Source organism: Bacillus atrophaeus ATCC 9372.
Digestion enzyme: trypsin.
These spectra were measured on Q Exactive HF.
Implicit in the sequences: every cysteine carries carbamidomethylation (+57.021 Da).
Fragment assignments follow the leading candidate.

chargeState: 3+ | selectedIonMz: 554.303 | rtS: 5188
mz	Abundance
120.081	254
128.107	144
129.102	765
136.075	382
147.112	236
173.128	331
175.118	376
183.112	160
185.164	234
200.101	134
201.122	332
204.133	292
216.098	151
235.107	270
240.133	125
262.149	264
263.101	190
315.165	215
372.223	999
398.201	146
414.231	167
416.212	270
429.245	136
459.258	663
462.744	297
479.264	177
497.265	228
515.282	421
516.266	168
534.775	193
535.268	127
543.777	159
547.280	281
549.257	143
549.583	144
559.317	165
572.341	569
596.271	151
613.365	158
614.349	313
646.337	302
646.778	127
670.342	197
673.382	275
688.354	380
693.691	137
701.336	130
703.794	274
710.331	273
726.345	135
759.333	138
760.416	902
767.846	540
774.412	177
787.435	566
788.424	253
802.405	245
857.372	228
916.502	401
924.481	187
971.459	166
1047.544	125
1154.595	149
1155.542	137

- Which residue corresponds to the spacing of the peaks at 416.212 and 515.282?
  gap=99.070; residue=valine (V); residue mass=99.068

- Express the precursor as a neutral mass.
  Result 1659.887 Da; calc: (m/z − 1.00728) × 3.

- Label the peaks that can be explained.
  147.112,y_1
204.133,y_2
372.223,y_4
459.258,y_5
572.341,y_6
673.382,y_7
760.416,y_8
916.502,y_10
1047.544,y_11
201.122,b_2
416.212,b_5
515.282,b_6
614.349,b_7
802.405,b_9
129.102,y_1-H2O
183.112,b_2-H2O
398.201,b_5-H2O
497.265,b_6-H2O
173.128,a_2
774.412,a_9
216.098,SGA internal
315.165,SGAV internal

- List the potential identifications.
  VTSGAVVMGVSTLSPAGK, very strong

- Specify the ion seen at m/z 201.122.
  At m/z 201.122: b_2, corresponding to the first 2 residues (VT), charge 1+.

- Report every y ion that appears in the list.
  y1, y2, y4, y5, y6, y7, y8, y10 and y11.

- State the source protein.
  Membrane serine protease Do (BATR1942_18270, A0ABN3ZEK9), residues 320 to 337.